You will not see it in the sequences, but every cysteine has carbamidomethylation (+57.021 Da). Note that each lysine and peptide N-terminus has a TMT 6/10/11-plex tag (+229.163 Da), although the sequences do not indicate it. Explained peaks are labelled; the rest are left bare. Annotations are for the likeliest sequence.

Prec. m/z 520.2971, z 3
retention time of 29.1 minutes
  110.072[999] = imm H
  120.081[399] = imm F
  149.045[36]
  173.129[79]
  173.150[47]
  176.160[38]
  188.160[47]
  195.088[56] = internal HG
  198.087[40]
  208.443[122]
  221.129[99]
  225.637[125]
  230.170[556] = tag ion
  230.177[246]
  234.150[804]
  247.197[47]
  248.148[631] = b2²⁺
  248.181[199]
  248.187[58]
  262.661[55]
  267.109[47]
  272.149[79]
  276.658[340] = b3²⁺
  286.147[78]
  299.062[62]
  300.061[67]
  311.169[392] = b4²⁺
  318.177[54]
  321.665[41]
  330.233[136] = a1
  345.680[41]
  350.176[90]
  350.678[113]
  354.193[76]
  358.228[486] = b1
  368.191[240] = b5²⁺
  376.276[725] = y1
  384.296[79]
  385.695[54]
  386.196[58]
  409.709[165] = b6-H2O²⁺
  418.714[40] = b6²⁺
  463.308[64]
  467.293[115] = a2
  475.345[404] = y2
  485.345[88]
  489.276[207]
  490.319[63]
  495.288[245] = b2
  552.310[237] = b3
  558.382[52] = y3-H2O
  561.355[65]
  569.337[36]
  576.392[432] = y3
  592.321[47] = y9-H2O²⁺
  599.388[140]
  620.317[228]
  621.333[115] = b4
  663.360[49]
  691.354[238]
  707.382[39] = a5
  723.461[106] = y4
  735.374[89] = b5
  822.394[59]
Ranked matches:
- QHGS(-h2o)NTFTVK: probable
PTMs: dehydration on S4; Chemical formula: C64[13C]8H113N17[15N]2O19; Theoretical neutral mass: 1557.8669 Da; Share of listed intensity explained: 63%; Taxon: Homo sapiens; Precursor neutral mass: 1557.869 Da

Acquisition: The material is from Homo sapiens. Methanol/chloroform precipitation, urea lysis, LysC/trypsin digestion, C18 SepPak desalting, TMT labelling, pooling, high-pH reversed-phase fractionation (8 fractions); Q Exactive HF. Recorded for this sample: run type: fraction series; material: cells; fraction: 8. Protein digestion was performed with trypsin. The fragmentation method was HCD, and the measurements were made on Q Exactive HF.